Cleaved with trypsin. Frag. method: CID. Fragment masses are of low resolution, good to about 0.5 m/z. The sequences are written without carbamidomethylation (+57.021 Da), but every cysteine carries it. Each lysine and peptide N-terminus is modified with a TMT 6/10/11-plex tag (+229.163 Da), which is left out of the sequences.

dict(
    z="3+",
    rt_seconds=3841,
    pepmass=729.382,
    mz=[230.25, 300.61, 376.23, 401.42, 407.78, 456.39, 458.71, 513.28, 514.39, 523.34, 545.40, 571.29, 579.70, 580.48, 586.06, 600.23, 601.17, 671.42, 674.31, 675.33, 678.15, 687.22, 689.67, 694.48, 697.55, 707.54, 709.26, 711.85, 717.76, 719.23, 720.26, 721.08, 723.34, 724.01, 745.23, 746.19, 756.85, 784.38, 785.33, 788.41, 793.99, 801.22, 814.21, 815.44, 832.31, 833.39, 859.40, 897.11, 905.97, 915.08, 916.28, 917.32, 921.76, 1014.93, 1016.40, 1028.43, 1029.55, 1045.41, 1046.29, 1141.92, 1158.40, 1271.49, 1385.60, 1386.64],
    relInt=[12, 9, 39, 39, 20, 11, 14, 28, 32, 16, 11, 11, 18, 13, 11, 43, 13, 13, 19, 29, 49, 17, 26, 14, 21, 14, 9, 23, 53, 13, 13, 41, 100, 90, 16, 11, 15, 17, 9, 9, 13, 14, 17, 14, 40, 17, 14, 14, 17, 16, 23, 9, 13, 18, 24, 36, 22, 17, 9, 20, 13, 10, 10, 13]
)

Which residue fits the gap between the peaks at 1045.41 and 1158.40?
Between the peaks lies a gap of 112.99, matching leucine or isoleucine (L/I), for which the residue mass is 113.08.

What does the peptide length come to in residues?
The peptide is 16 residues long.

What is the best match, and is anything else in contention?
DSLEASPVLEDNSSHK 99%

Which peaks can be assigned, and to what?
300.61: y3²⁺; 376.23: y1; 401.42: y5²⁺; 458.71: y6²⁺; 513.28: y2; 523.34: y7²⁺; 579.70: y8²⁺; 600.23: y3; 601.17: y3 M+1; 674.31: b4; 678.15: y10²⁺; 687.22: y4; 721.08: y11²⁺; 723.34: precursor-H2O³⁺; 745.23: b5; 756.85: y12²⁺; 784.38: y5-NH3; 785.33: y5-NH3 M+1; 793.99: b13²⁺; 832.31: b6; 833.39: b6 M+1; 905.97: b15²⁺; 916.28: y6; 917.32: y6 M+1; 1028.43: b8; 1029.55: b8 M+1; 1045.41: y7; 1046.29: y7 M+1; 1158.40: y8; 1385.60: b11

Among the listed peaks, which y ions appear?
y1, y2, y3, y4, y5, y6, y7, y8, y10, y11 and y12.

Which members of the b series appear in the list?
b4, b5, b6, b8, b11, b13 and b15.